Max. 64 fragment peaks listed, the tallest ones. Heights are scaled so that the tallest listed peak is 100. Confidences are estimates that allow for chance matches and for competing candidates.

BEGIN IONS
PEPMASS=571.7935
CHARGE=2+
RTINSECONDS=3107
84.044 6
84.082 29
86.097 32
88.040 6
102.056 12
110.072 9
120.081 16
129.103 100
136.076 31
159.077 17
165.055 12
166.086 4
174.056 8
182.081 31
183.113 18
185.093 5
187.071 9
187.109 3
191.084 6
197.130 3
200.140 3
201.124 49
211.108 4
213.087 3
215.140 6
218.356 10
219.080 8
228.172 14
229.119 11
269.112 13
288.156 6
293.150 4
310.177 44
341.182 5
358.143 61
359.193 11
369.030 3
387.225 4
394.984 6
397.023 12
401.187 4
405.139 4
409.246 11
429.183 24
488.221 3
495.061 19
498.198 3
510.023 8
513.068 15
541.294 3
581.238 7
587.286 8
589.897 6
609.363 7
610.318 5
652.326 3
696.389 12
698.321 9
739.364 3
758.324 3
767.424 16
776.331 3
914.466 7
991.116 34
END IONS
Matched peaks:
358.14: b3-H2O
201.12: a2
310.18: y2
136.08: imm Y
182.08: y1
84.08: imm K-NH3
429.18: b4-H2O
767.42: y7
696.39: y6
102.06: a1
359.19: internal-ASTV
229.12: b2
409.25: y3
914.47: y8
609.36: y5
84.04: imm E-H2O
288.16: internal-STV
387.23: internal-STVV
293.15: y2-NH3
211.11: b2-H2O
Match: EVM[Oxidation]ASTVVKY (confidence 99%)
Modifications: oxidation on M3; Formula: C50H83N11O17S; Calculated monoisotopic mass: 1141.5689 Da; Precursor mass error: +3.1 ppm; Intensity explained: 45%; Bond coverage: 7 of 9; Neutral mass: 1141.572 Da

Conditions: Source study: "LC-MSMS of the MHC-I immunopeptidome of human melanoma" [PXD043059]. This one is from Homo sapiens. The sample: extract: MHC class I immunoprecipitated peptides. Peptides analyzed as is, no protease digest. Instrument used: orbitrap.